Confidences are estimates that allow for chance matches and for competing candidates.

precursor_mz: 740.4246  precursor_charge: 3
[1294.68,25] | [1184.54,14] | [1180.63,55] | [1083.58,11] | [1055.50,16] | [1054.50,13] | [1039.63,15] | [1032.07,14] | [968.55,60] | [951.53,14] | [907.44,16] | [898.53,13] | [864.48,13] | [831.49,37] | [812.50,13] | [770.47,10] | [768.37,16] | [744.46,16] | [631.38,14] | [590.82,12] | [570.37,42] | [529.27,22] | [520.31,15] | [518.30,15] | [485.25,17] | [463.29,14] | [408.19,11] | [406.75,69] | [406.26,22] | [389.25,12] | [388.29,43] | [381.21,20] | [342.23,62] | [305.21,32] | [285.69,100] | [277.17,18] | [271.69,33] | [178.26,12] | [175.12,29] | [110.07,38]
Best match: [+304.2071]-KHLEINPDHSIIETLR (possible, 55%); K[+304.2071]HLEINPDHSIIETLR (possible, 45%)
Organism: Mus musculus
Ions assigned, taking the likeliest candidate:
[1294.68,25] (y11) | [1184.54,14] (unassigned) | [1180.63,55] (y10) | [1083.58,11] (y9) | [1055.50,16] (unassigned) | [1054.50,13] (unassigned) | [1039.63,15] (b6) | [1032.07,14] (unassigned) | [968.55,60] (y8) | [951.53,14] (y8-NH3) | [907.44,16] (unassigned) | [898.53,13] (unassigned) | [864.48,13] (unassigned) | [831.49,37] (y7) | [812.50,13] (b4) | [770.47,10] (unassigned) | [768.37,16] (unassigned) | [744.46,16] (y6) | [631.38,14] (y5) | [590.82,12] (y10++) | [570.37,42] (b2) | [529.27,22] (unassigned) | [520.31,15] (b6++) | [518.30,15] (y4) | [485.25,17] (unassigned) | [463.29,14] (b5++) | [408.19,11] (unassigned) | [406.75,69] (b4++) | [406.26,22] (unassigned) | [389.25,12] (y3) | [388.29,43] (unassigned) | [381.21,20] (unassigned) | [342.23,62] (b3++) | [305.21,32] (intact tag) | [285.69,100] (b2++) | [277.17,18] (b2-NH3++) | [271.69,33] (unassigned) | [178.26,12] (unassigned) | [175.12,29] (y1) | [110.07,38] (immonium H)

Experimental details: Sample from Mus musculus. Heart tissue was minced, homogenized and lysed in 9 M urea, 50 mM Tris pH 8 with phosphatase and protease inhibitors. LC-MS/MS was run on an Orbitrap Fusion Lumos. Sample details: material: heart. Digestion: trypsin. The mass spectrometer used was Orbitrap Fusion Lumos, with HCD as the fragmentation method.